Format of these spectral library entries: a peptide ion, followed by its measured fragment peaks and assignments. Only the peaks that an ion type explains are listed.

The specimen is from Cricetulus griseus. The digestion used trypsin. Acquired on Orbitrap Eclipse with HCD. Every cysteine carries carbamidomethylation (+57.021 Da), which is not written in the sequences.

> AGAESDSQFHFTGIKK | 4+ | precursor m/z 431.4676
147.113 = 55 <y1>
173.092 = 54 <internal AE-CO>
175.072 = 22 <internal SD-CO>
200.103 = 26 <b3>
201.087 = 40 <internal AE>
203.067 = 27 <internal SD>
216.098 = 24 <internal SQ>
275.208 = 43 <y2>
285.135 = 33 <internal FH>
415.749 = 39 <y7++>
445.314 = 21 <y4>
489.282 = 54 <y8++>
544.307 = 17 <y9-H2O++>
544.801 = 43 <y9-NH3++>
546.362 = 34 <y5>
596.828 = 100 <y10++>
645.835 = 16 <y11-NH3++>
654.341 = 53 <y11++>
688.852 = 21 <y12-H2O++>
693.430 = 67 <y6>
697.857 = 84 <y12++>
753.373 = 34 <y13-H2O++>
762.379 = 31 <y13++>
830.489 = 48 <y7>
977.556 = 34 <y8>
Est. probability: 0.99